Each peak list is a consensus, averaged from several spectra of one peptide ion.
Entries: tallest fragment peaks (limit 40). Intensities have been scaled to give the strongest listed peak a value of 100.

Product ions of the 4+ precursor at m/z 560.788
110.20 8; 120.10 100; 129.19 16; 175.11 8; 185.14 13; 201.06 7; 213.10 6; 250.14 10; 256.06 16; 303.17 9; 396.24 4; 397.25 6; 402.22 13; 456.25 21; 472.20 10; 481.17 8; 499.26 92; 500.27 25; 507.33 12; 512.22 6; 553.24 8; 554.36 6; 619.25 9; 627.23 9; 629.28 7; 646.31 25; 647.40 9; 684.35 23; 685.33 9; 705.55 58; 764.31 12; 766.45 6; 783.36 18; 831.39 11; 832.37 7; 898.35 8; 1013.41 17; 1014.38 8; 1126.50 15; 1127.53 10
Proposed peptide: VLKDPMFPWLDDHFPVAGR
Reliability: 99%
Calculated monoisotopic mass: 2239.1248 Da
Share of listed intensity explained: 84%
Fragment matches:
110.20 8 immonium H; 120.10 100 immonium F; 129.19 16 ?; 175.11 8 y1; 185.14 13 a2; 201.06 7 ?; 213.10 6 b2; 250.14 10 y5(2+); 256.06 16 ?; 303.17 9 y3; 396.24 4 ?; 397.25 6 ?; 402.22 13 y4; 456.25 21 b4; 472.20 10 ?; 481.17 8 y5-18; 499.26 92 y5; 500.27 25 y5 isotope; 507.33 12 y9(2+); 512.22 6 ?; 553.24 8 b5; 554.36 6 ?; 619.25 9 ?; 627.23 9 ?; 629.28 7 y6-17; 646.31 25 y6; 647.40 9 y6 isotope; 684.35 23 b6; 685.33 9 b6 isotope; 705.55 58 y12(2+); 764.31 12 ?; 766.45 6 y7-17; 783.36 18 y7; 831.39 11 b7; 832.37 7 b7 isotope; 898.35 8 y8; 1013.41 17 y9; 1014.38 8 ?; 1126.50 15 y10; 1127.53 10 y10 isotope

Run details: The sample was taken from Zea mays. Fragmented using HCD. Fragment m/z values are accurate only to about 0.5.